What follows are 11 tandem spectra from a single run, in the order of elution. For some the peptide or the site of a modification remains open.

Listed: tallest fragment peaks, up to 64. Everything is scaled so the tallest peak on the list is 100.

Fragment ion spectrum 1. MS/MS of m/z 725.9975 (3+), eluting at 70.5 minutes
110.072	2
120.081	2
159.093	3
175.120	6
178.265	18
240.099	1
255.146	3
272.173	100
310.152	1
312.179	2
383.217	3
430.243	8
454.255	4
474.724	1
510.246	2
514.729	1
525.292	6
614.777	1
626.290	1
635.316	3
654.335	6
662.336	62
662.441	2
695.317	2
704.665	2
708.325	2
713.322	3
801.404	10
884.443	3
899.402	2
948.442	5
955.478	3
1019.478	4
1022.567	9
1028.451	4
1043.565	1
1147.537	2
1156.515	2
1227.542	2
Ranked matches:
1) ATHTNTSWEQAM(ox)FEAAAHR as its M+1 isotope (confidence 99%)
Modifications: oxidation on M12
Peaks accounted for: y1 175.120; y2 312.179; y3 383.217; y4 454.255; y5 525.292; y6 654.335; y7 801.404; y8 948.442; y8^2+ 474.724; y9 1019.478; y9^2+ 510.246; y10 1147.537; b3 310.152; b6 626.290; b7 713.322; b8 899.402; b9 1028.451; b9^2+ 514.729; b10 1156.515; b11 1227.542; y8-64 884.443; y9-64 955.478; b7-18 695.317; immonium H 110.072; immonium F 120.081; immonium W 159.093

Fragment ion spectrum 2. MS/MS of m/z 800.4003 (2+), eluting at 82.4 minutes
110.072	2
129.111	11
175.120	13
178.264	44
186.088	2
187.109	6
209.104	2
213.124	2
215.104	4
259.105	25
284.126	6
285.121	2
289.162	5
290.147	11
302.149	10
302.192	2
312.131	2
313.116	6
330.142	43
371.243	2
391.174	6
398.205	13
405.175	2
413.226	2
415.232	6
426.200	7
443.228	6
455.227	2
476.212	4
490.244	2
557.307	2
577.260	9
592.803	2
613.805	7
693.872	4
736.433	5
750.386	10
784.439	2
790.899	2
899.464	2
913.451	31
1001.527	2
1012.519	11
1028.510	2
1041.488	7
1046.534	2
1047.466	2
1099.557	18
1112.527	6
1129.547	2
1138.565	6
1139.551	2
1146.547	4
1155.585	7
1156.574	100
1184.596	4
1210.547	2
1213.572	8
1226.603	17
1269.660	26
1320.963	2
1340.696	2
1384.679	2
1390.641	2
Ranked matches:
1) DVSAPTEDQVGEPVR as its M+1 isotope (confidence 90%)
Modifications: none
Peaks accounted for: y1 175.120; y3 371.243; y5 557.307; y7 784.439; y8 899.464; y9 1028.510; y10 1129.547; y11 1226.603; y11^2+ 613.805; y13 1384.679; b2 215.104; y10-17 1112.527; b3-18 284.126; a2 187.109

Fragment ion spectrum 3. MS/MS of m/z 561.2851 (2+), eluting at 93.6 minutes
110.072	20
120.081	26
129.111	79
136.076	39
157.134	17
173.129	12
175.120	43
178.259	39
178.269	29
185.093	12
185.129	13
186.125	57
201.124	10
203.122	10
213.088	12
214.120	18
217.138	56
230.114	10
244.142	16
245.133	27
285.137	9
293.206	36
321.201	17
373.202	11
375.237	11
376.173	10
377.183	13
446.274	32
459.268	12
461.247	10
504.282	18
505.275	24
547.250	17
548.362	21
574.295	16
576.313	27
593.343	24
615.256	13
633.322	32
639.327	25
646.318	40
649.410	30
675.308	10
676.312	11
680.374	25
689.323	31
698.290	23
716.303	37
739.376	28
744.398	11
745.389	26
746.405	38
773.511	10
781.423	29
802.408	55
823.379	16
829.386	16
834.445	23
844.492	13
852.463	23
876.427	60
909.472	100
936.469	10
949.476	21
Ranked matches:
1) MIMVVDEAGR as its M+1 isotope (confidence 90%)
Modifications: none
Peaks accounted for: y1 175.120; y5 547.250; y6 646.318; y7 745.389; y8 876.427; b2 245.133; b3 376.173; a2 217.138

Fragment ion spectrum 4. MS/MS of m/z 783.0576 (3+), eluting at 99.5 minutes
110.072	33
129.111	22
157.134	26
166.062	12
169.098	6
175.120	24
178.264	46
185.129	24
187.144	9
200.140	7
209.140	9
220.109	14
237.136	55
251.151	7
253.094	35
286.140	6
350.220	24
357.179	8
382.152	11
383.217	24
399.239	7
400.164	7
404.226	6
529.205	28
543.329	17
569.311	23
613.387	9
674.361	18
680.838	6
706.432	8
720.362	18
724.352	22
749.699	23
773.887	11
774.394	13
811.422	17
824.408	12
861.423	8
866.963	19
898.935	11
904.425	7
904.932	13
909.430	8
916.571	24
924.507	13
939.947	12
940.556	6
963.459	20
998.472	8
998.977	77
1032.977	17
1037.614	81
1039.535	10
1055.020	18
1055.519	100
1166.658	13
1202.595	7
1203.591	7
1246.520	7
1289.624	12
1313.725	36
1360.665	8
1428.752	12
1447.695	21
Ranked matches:
1) VHLAEEIDEGDLREQLDHAR as its M+2 isotope (confidence 75%)
2) VHLAEEIDEGDLREQ(deam)LDHAR as its M+1 isotope (confidence 10%)
Deamidation and a 13C precursor both add about 1 Da.
Peaks accounted for under the best match: y1 175.120; y3 383.217; y9^2+ 569.311; y17^2+ 998.472; y18^2+ 1055.020; b2 237.136; b3 350.220; a2 209.140; immonium H 110.072; y17^2+ 13C 998.977; y18^2+ 13C 1055.519

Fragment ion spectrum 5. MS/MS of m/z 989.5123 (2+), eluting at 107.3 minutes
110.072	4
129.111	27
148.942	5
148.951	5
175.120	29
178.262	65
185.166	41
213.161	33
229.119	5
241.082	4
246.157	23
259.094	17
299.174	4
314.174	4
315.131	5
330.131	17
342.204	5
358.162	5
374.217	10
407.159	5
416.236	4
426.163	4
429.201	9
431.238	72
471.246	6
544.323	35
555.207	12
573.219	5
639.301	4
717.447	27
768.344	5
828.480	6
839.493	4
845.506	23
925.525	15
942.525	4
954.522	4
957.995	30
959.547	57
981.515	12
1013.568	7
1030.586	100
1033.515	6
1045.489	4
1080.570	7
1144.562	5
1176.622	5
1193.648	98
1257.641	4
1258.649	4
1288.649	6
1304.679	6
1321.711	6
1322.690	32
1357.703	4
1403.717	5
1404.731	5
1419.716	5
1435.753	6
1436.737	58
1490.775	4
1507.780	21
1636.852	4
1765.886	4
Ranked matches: unassigned

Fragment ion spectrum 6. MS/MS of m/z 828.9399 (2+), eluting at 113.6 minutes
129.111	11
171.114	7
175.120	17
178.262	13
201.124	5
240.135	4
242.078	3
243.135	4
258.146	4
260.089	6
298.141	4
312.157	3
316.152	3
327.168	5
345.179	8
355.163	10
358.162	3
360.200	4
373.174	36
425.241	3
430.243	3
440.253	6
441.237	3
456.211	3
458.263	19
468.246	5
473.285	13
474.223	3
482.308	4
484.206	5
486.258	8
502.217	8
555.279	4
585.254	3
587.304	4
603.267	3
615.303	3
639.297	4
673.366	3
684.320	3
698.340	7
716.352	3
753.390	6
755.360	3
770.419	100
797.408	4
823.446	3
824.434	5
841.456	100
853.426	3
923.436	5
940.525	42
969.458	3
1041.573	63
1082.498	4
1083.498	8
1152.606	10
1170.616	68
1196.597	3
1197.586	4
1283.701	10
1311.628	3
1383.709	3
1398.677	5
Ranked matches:
1) LGSDIETVAPAELGQR as its M+1 isotope (confidence 99%)
Modifications: none
Peaks accounted for: y1 175.120; y3 360.200; y4 473.285; y6 673.366; y7 770.419; y8 841.456; y9 940.525; y10 1041.573; y11 1170.616; y12 1283.701; b2 171.114; b3 258.146; b4 373.174; b5 486.258; b6 615.303; b7 716.352; y7-17 753.390; y8-18 823.446; y8-17 824.434; y11-18 1152.606; b3-18 240.135; b4-18 355.163; b5-18 468.246; b7-18 698.340; b8-18 797.408; a4 345.179; a5 458.263; a6 587.304; TV internal 201.124; GSD-18 internal 242.078; IE internal 243.135; GSD internal 260.089; PAE internal 298.141; SDI internal 316.152; DIE internal 358.162

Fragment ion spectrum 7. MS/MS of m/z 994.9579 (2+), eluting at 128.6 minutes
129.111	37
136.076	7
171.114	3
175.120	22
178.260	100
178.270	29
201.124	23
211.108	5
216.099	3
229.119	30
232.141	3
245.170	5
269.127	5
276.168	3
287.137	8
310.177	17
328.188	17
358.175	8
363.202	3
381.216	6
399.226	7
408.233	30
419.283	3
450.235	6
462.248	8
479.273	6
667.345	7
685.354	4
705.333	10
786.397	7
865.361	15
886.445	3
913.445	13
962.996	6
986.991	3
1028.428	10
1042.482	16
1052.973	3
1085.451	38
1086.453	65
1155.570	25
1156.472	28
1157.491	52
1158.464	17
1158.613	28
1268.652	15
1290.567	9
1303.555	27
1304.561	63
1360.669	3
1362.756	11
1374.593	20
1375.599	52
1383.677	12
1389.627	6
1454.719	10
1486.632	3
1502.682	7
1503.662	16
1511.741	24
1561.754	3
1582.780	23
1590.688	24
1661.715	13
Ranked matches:
1) EVVASQAFAGYC(cam)GGEWTR as its M+1 isotope (confidence 99%)
Modifications: carbamidomethylation on C12
Peaks accounted for: y1 175.120; y2 276.168; y3 462.248; y6 705.333; y7 865.361; y8 1028.428; y9 1085.451; y11 1303.555; y12 1374.593; b2 229.119; b3 328.188; b4 399.226; b7 685.354; b2-18 211.108; b3-18 310.177; b4-18 381.216; b7-18 667.345; a2 201.124; ASQ-18 internal 269.127; ASQ internal 287.137; ASQA internal 358.175; immonium Y 136.076; y9 13C 1086.453; y11 13C 1304.561; y12 13C 1375.599

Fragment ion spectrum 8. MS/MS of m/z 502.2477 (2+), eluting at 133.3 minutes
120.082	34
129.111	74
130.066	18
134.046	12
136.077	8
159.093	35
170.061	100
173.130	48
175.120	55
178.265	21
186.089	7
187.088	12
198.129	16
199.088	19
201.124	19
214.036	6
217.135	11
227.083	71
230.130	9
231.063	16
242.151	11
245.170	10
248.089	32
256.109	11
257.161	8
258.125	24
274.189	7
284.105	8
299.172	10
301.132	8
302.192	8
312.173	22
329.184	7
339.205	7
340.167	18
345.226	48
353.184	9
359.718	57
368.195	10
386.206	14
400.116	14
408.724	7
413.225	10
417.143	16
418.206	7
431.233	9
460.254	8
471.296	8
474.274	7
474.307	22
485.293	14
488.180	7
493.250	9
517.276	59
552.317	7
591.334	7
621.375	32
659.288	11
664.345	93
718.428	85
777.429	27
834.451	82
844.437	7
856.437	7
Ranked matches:
1) SLQGLAWND (confidence 75%)
Peaks accounted for: y1 134.046; y2 248.089; b2 201.124; b3 329.184; b4 386.206; y2-17 231.063; y3-17 417.143; y4-17 488.180; b4-18 368.195; b6-18 552.317; a2 173.130; immonium W 159.093

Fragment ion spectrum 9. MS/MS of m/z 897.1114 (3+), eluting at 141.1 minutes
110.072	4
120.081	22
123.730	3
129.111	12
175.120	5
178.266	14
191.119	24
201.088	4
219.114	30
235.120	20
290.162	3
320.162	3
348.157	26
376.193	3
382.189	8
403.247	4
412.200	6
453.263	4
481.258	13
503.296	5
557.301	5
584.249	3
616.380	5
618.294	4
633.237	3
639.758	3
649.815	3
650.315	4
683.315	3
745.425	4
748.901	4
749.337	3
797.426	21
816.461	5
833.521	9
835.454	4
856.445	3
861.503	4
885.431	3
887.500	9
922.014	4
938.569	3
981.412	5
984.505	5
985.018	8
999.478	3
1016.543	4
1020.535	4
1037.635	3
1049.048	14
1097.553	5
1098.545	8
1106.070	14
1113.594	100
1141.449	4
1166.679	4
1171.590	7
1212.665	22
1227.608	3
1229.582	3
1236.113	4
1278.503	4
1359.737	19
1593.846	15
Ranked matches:
1) FAEM(ox)NGARSDPHFVPEAAELTINR as its M+1 isotope (confidence 85%)
Modifications: oxidation on M4
Peaks accounted for: y1 175.120; y4 503.296; y5 616.380; y6 745.425; y7 816.461; y8 887.500; y9 1016.543; y10 1113.594; y10^2+ 557.301; y11 1212.665; y12 1359.737; y13^2+ 748.901; y14 1593.846; y14^2+ 797.426; y20^2+ 1097.553; b2 219.114; b3 348.157; a2 191.119; a3 320.162; AE internal 201.088; PH internal 235.120; PHF internal 382.189; PHFV internal 481.258; immonium H 110.072; immonium F 120.081

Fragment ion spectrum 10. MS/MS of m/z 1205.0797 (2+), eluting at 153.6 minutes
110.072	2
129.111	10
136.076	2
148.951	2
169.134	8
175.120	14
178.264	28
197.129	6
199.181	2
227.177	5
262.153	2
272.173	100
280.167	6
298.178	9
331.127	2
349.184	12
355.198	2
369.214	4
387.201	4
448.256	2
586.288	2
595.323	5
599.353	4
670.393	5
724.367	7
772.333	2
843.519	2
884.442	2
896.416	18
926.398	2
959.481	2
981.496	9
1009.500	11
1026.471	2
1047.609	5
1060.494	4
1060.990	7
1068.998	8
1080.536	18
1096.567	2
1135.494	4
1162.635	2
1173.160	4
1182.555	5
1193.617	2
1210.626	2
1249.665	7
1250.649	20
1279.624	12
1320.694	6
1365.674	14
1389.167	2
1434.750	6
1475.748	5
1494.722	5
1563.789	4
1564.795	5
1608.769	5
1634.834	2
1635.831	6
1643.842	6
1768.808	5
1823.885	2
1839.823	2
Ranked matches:
1) TGIPVTAC(cam)NEN(deam)GIAIGDEFVSSR as its M+1 isotope (confidence 90%)
Modifications: carbamidomethylation on C8 and deamidation on N11
Peaks accounted for: y1 175.120; y2 262.153; y3 349.184; y4 448.256; y5 595.323; y6 724.367; y8 896.416; y9 1009.500; y10 1080.536; y11 1193.617; y12 1250.649; y13 1365.674; y14 1494.722; y15 1608.769; y16 1768.808; y17 1839.823; y20^2+ 1068.998; b4 369.214; y20-17^2+ 1060.494; b10-17 1026.471; PVT-18 internal 280.167; PVT internal 298.178; y20-17^2+ 13C 1060.990

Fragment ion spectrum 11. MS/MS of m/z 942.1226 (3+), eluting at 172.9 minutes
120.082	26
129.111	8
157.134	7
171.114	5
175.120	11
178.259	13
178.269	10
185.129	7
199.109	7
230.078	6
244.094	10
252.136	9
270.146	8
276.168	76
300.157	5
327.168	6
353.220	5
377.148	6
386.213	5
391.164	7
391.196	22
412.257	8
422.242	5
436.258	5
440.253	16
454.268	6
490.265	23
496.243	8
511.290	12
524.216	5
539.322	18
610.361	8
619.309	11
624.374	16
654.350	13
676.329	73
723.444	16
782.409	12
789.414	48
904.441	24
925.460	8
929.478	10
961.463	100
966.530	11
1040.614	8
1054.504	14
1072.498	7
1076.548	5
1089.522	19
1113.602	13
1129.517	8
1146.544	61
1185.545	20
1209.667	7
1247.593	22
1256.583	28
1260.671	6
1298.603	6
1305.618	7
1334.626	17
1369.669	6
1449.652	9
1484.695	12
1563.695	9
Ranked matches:
1) IAPTAGLVDQFFNDSTGQGDLGEVDTR as its M+1 isotope (confidence 99%)
Modifications: none
Peaks accounted for: y1 175.120; y2 276.168; y3 391.196; y4 490.265; y5 619.309; y6 676.329; y7 789.414; y8 904.441; y9 961.463; y10 1089.522; y11 1146.544; y12 1247.593; y13 1334.626; y14 1449.652; y15 1563.695; y22^2+ 1185.545; b2 185.129; b5 454.268; b6 511.290; b7 624.374; b8 723.444; b10 966.530; b11 1113.602; b12 1260.671; y10-17 1072.498; y11-17 1129.517; b5-18 436.258; a2 157.134; GL internal 171.114; PT internal 199.109; ND internal 230.078; DQ internal 244.094; APT-18 internal 252.136; APT internal 270.146; LGE internal 300.157; PTAG internal 327.168; FND internal 377.148; DQF internal 391.164; PTAGL internal 440.253; FFND internal 524.216; PTAGLV internal 539.322; immonium F 120.082

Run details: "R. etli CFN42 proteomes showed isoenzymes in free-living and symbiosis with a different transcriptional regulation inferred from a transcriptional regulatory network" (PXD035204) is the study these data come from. Taxon: Rhizobium etli CFN 42. Cells lysed in urea/CHAPS, reduced, alkylated with IAA, ethanol-precipitated, lysines chemically acetylated, trypsin-digested, SDC removed; nano-LC-MS/MS on Orbitrap, MaxQuant label-free identification. Recorded for this sample: strain: CFN42; material: bacteroids from root nodules; setting: symbiosis with Phaseolus vulgaris; time: 18 days post-inoculation. The digesting enzyme was trypsin. MS2 spectra: HCD, acquired on LTQ.